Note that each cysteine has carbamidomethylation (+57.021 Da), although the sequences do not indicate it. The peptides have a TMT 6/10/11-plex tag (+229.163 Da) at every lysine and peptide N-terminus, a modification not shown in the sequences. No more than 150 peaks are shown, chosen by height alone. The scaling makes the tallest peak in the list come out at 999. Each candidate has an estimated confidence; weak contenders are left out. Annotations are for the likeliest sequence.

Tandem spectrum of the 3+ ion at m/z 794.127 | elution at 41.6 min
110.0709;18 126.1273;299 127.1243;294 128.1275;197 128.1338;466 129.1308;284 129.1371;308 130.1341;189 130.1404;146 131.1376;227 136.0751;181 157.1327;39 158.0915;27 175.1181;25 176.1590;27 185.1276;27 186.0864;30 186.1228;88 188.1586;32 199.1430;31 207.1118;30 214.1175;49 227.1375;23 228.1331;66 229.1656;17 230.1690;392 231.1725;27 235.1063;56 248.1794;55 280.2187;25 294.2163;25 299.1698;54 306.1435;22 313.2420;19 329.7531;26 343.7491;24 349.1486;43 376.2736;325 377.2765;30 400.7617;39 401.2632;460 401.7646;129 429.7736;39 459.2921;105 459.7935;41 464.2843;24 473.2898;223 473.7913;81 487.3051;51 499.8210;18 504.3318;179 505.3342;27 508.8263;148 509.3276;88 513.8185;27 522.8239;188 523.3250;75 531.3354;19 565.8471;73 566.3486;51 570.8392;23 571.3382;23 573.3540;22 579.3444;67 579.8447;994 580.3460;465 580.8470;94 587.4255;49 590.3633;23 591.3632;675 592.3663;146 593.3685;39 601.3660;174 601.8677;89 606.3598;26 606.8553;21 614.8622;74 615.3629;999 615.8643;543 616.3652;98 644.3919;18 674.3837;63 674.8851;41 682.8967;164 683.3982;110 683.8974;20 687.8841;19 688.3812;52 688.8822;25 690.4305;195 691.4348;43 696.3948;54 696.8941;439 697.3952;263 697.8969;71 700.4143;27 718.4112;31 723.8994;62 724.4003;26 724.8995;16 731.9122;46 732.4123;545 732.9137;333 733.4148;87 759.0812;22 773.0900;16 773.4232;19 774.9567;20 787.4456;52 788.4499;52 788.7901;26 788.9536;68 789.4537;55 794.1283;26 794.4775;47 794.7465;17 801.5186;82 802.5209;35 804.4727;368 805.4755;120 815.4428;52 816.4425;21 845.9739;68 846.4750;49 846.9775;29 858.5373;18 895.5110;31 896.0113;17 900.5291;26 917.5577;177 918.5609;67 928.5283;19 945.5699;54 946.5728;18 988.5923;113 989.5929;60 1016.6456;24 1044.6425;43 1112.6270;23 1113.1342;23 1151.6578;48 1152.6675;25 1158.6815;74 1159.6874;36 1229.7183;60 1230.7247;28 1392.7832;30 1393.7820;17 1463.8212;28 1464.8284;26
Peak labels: {"376.2736": "y(1) +K", "504.3318": "y(2) +Q", "591.3632": "y(3) +S", "690.4305": "y(4) +V", "804.4727": "y(5) +N", "917.5577": "y(6) +I", "988.5923": "y(7) +A", "1151.6578": "y(8) +Y", "718.4112": "y(11)++ +VNA", "587.4255": "b(1) +K", "294.2163": "b(1)++", "343.7491": "b(2)++ +V", "801.5186": "b(3) +D", "401.2632": "b(3)++", "858.5373": "b(4) +G", "429.7736": "b(4)++", "945.5699": "b(5) +S", "473.2898": "b(5)++", "1044.6425": "b(6) +V", "522.8239": "b(6)++", "1158.6815": "b(7) +N", "579.8447": "b(7)++", "1229.7183": "b(8) +A", "615.3629": "b(8)++", "1392.7832": "b(9) +Y", "696.8941": "b(9)++", "1463.8212": "b(10) +A", "732.4123": "b(10)++", "788.9536": "b(11)++ +I", "845.9739": "b(12)++ +N", "895.5110": "b(13)++ +V", "487.3051": "y(2)-NH3", "573.3540": "y(3)-H2O", "787.4456": "y(5)-NH3", "900.5291": "y(6)-NH3", "464.2843": "b(5)-H2O++", "513.8185": "b(6)-H2O++", "570.8392": "b(7)-H2O++", "606.3598": "b(8)-H2O++", "687.8841": "b(9)-H2O++", "688.3812": "b(9)-NH3++", "723.8994": "b(10)-NH3++", "1016.6456": "a(6)", "794.1283": "p+++", "157.1327": "internal AI-CO", "158.0915": "internal NA-CO", "185.1276": "internal AI", "186.0864": "internal NA", "186.1228": "internal VN-CO", "207.1118": "internal AY-CO", "214.1175": "internal VN", "228.1331": "internal IN", "235.1063": "internal AY", "299.1698": "internal AIN", "306.1435": "internal AYA", "349.1486": "internal NAY", "136.0751": "imm Y", "230.1690": "intact tag", "126.1273": "reporter ion", "127.1243": "reporter ion", "128.1275": "reporter ion", "128.1338": "reporter ion", "129.1308": "reporter ion", "129.1371": "reporter ion", "130.1341": "reporter ion", "130.1404": "reporter ion", "131.1376": "reporter ion", "231.1725": "intact tag isotope", "377.2765": "y(1) isotope", "401.7646": "b(3)++ isotope", "473.7913": "b(5)++ isotope", "505.3342": "y(2) isotope", "523.3250": "b(6)++ isotope", "571.3382": "b(7)-H2O++ isotope", "580.3460": "b(7)++ isotope", "580.8470": "b(7)++ 2nd isotope", "592.3663": "y(3) isotope", "593.3685": "y(3) 2nd isotope", "615.8643": "b(8)++ isotope", "616.3652": "b(8)++ 2nd isotope", "688.8822": "b(9)-NH3++ isotope", "691.4348": "y(4) isotope", "697.3952": "b(9)++ isotope", "697.8969": "b(9)++ 2nd isotope", "724.4003": "b(10)-NH3++ isotope", "724.8995": "b(10)-NH3++ 2nd isotope", "732.9137": "b(10)++ isotope", "733.4148": "b(10)++ 2nd isotope", "788.4499": "y(5)-NH3 isotope", "789.4537": "b(11)++ isotope", "802.5209": "b(3) isotope", "805.4755": "y(5) isotope", "846.4750": "b(12)++ isotope", "846.9775": "b(12)++ 2nd isotope", "896.0113": "b(13)++ isotope", "918.5609": "y(6) isotope", "946.5728": "b(5) isotope", "989.5929": "y(7) isotope", "1152.6675": "y(8) isotope", "1159.6874": "b(7) isotope", "1230.7247": "b(8) isotope", "1393.7820": "b(9) isotope", "1464.8284": "b(10) isotope"}
Proposed sequence: KVDGSVNAYAINVSQK [0.99]
Modifications: only the fixed ones; Formula: C97[13C]12H181N24[15N]3O31; Calculated mass: 2379.3730 Da; Explained intensity: 86%; Bond coverage: 15 of 15; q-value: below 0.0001; Protein match: U4/U6.U5 small nuclear ribonucleoprotein 27 kDa protein (Snrnp27, Q8K194); Residues: 119-134; Species: Mus musculus; Measured neutral mass: 2379.359 Da; Stretches of unproven order: none

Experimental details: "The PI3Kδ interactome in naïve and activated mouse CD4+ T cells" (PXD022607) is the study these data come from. Biological source: Mus musculus. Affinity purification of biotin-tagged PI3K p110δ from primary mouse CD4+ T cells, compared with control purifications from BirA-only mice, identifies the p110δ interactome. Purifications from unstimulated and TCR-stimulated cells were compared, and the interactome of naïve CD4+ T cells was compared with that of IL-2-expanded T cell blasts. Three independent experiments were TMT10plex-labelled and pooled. Conditions of this sample: material: CD4+ T cell blasts; extract: streptavidin affinity purification; mixed: p110δ-AviTag vs control pull-down, unstimulated vs TCR-stimulated. The enzyme used for digestion was trypsin. Which instrument and fragmentation? Q Exactive Plus and HCD.